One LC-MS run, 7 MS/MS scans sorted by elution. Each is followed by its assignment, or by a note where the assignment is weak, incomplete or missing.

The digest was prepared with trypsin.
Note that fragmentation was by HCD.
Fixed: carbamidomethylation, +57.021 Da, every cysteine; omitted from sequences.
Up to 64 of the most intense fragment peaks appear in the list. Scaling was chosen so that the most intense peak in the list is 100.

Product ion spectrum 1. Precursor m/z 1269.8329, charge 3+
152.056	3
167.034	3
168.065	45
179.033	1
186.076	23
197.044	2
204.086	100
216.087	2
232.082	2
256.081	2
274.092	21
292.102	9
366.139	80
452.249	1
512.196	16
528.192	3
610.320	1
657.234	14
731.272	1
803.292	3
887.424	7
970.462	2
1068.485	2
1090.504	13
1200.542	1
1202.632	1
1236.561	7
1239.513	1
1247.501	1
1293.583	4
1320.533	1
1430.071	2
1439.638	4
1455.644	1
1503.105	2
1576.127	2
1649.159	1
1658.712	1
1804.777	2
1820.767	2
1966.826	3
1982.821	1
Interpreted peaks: 452.249 = y4 | 610.320 = y6 +AS | 168.065 = ox HexNAc-2H2O | 186.076 = ox HexNAc-H2O | 204.086 = ox HexNAc | 274.092 = ox NeuAc-H2O | 292.102 = ox NeuAc | 366.139 = ox HexHexNAc | 512.196 = ox HexHexNAcFuc | 528.192 = ox Hex2HexNAc | 657.234 = ox HexHexNAcNeuAc | 887.424 = Y0 | 1090.504 = Y1 | 1236.561 = Y1+Fuc | 1293.583 = Y2 | 1439.638 = Y2+Fuc | 1455.644 = Y3
Candidate peptides:
1. YN(HexNAc6Hex6Fuc1NeuAc2)ASSFAK at M+1 [0.90]
Backbone bonds with an ion: 2 of 7 | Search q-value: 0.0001 | Neutral mass: 3806.477 Da (M+1 peak)

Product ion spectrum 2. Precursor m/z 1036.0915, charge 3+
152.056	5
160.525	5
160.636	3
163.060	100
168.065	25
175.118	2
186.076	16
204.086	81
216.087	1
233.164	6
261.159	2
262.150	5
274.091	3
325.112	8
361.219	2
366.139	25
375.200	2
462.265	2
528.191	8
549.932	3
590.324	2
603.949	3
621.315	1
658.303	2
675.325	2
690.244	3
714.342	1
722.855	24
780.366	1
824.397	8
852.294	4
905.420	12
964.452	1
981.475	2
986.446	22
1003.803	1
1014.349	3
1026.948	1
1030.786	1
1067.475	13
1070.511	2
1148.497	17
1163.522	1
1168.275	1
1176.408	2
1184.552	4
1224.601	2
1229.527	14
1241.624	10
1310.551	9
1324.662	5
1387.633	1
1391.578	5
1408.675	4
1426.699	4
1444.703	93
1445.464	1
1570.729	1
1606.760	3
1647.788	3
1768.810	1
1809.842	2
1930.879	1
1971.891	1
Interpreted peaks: 175.118 = y1 +R | 262.150 = y2 +S | 361.219 = y3 +V | 462.265 = y4 +T | 590.324 = y5 +Q | 981.475 = y8 +NYN | 261.159 = b2 +FI | 375.200 = b3 +N | 780.366 = b6 +YNQ | 964.452 = y8-NH3 | 233.164 = a2 | 168.065 = ox HexNAc-2H2O | 186.076 = ox HexNAc-H2O | 204.086 = ox HexNAc | 366.139 = ox HexHexNAc | 528.191 = ox Hex2HexNAc | 549.932 = Y2+++ | 603.949 = Y3+++ | 621.315 = Y0++ | 722.855 = Y1++ | 824.397 = Y2++ | 905.420 = Y3++ | 986.446 = Y4++ | 1067.475 = Y5++ | 1241.624 = Y0 | 1444.703 = Y1 | 1647.788 = Y2 | 1809.842 = Y3 | 1971.891 = Y4
Candidate peptides:
1. FINYN(HexNAc2Hex9)QTVSR [0.90]
Backbone bonds with an ion: 7 of 9 | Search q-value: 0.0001 | Neutral mass: 3105.253 Da

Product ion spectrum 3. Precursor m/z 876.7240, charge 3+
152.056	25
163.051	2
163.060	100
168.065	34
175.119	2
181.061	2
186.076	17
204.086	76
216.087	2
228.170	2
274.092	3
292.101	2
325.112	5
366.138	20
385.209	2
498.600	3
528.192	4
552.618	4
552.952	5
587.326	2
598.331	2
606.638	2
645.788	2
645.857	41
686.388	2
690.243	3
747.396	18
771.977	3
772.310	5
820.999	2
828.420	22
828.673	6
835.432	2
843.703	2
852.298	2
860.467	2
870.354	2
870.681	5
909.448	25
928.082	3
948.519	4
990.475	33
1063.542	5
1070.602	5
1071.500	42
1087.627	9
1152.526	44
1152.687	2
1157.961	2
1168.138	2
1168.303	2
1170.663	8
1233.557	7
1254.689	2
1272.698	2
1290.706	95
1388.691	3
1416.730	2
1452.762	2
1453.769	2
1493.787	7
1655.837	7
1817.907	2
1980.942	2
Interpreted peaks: 175.119 = y1 +R | 860.467 = y7 | 228.170 = b2 +VK | 587.326 = b5 +DLM | 686.388 = b6 +V | 168.065 = ox HexNAc-2H2O | 186.076 = ox HexNAc-H2O | 204.086 = ox HexNAc | 366.138 = ox HexHexNAc | 498.600 = Y2+++ | 528.192 = ox Hex2HexNAc | 552.618 = Y3+++ | 606.638 = Y4+++ | 645.857 = Y1++ | 747.396 = Y2++ | 828.420 = Y3++ | 909.448 = Y4++ | 990.475 = Y5++ | 1087.627 = Y0 | 1290.706 = Y1 | 1493.787 = Y2 | 1655.837 = Y3 | 1817.907 = Y4 | 552.952 = Y3+++ isotope
Candidate peptides:
1. VKDLMVINR carrying about 1541 Da of N-glycan of unsettled composition [0.90]
Neutral mass: 2627.150 Da

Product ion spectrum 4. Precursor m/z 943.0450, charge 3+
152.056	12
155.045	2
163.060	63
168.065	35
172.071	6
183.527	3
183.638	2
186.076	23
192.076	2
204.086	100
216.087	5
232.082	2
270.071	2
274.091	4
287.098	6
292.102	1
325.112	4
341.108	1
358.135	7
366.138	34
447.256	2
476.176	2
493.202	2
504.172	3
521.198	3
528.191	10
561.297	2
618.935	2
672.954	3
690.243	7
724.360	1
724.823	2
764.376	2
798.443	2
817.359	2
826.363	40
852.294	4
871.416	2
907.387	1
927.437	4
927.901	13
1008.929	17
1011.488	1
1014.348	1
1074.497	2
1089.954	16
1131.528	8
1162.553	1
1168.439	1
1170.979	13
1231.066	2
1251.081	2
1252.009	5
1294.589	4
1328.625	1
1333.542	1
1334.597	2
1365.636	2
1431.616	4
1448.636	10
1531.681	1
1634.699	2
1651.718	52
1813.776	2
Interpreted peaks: 447.256 = y4 | 561.297 = y5 +N | 724.360 = y6 +Y | 1162.553 = y10 | 1334.597 = y12 +GD | 172.071 = b2 +NG | 287.098 = b3 +D | 358.135 = b4 +A | 521.198 = b5 +Y | 155.045 = b2-NH3 | 270.071 = b3-NH3 | 341.108 = b4-NH3 | 504.172 = b5-NH3 | 493.202 = a5 | 168.065 = ox HexNAc-2H2O | 186.076 = ox HexNAc-H2O | 204.086 = ox HexNAc | 366.138 = ox HexHexNAc | 528.191 = ox Hex2HexNAc | 618.935 = Y2+++ | 672.954 = Y3+++ | 724.823 = Y0++ | 826.363 = Y1++ | 927.901 = Y2++ | 1008.929 = Y3++ | 1089.954 = Y4++ | 1170.979 = Y5++ | 1448.636 = Y0 | 1651.718 = Y1
Candidate peptides:
1. NGDAYGFYNNSVK, glycosylated (about 1378 Da of glycan, composition uncertain) [0.90]
Neutral mass: 2826.113 Da

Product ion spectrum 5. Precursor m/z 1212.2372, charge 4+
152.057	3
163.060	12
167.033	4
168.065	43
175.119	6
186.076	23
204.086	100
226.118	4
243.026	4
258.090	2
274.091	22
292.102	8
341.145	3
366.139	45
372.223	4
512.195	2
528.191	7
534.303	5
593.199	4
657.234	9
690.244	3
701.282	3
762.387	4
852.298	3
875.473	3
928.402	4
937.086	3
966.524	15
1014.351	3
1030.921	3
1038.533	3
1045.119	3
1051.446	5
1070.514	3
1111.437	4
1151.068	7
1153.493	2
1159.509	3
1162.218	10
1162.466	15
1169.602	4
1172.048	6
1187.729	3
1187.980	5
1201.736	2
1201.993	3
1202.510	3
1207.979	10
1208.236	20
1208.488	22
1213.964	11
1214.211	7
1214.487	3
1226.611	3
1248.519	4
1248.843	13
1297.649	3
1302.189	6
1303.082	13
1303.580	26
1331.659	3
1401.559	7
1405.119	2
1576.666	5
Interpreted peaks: none
Candidate peptides: unidentified
Neutral mass: 4844.920 Da

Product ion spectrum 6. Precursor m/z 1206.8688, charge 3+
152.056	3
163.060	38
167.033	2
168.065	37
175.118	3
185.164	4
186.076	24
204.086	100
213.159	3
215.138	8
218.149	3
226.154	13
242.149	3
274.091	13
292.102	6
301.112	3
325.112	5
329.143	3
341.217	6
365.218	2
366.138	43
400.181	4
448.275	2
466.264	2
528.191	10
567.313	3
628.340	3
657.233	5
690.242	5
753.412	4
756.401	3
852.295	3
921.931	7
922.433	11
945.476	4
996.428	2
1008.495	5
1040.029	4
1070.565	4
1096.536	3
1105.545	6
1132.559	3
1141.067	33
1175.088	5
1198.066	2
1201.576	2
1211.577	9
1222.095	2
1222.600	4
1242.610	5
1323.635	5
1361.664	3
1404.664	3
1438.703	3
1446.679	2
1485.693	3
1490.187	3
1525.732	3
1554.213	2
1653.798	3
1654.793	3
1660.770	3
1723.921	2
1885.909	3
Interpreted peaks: 218.149 = y2 +AK | 365.218 = y3 +F | 466.264 = y4 +T | 567.313 = y5 +T | 1008.495 = y9 | 213.159 = b2 +VL | 341.217 = b3 +Q | 628.340 = b5 +WT | 756.401 = b7 +GA | 1070.565 = b11 | 185.164 = a2 | 168.065 = ox HexNAc-2H2O | 186.076 = ox HexNAc-H2O | 204.086 = ox HexNAc | 366.138 = ox HexHexNAc | 528.191 = ox Hex2HexNAc | 1141.067 = Y1++ | 1242.610 = Y2++ | 1323.635 = Y3++ | 1404.664 = Y4++ | 1485.693 = Y5++ | 242.149 = internal LQ
Candidate peptides:
1. VLQWTGASGGLPTNETTFAK with an N-glycan of about 1541 Da, composition not settled [0.90]
Neutral mass: 3617.585 Da

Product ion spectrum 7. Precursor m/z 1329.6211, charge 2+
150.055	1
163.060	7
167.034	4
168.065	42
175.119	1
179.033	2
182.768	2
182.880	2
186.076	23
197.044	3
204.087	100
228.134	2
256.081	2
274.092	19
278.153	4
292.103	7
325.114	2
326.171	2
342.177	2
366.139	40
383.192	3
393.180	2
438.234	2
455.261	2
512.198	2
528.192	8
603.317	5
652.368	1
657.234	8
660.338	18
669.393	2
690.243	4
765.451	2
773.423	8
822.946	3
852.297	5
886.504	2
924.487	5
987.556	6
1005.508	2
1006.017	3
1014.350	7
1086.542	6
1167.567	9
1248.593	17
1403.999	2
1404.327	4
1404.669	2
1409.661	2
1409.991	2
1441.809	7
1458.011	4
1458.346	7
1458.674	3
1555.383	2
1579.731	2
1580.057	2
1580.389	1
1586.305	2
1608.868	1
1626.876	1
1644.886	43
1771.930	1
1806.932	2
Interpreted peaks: 278.153 = y2 +MK | 393.180 = y3 +D | 603.317 = y5 +PL | 660.338 = y6 +G | 773.423 = y7 +I | 886.504 = y8 +I | 987.556 = y9 +T | 228.134 = b2 +LN | 342.177 = b3 +N | 455.261 = b4 +I | 669.393 = b6 +TI | 438.234 = b4-NH3 | 652.368 = b6-NH3 | 765.451 = b7-NH3 | 168.065 = ox HexNAc-2H2O | 186.076 = ox HexNAc-H2O | 204.087 = ox HexNAc | 366.139 = ox HexHexNAc | 528.192 = ox Hex2HexNAc | 822.946 = Y1++ | 924.487 = Y2++ | 1005.508 = Y3++ | 1086.542 = Y4++ | 1167.567 = Y5++ | 1441.809 = Y0 | 1644.886 = Y1 | 326.171 = internal PLD | 383.192 = internal GPLD | 1006.017 = Y3++ isotope
Candidate peptides:
1. LNNITIIGPLDMK plus an N-glycan near 1216 Da; its composition is open [0.90]
Neutral mass: 2657.228 Da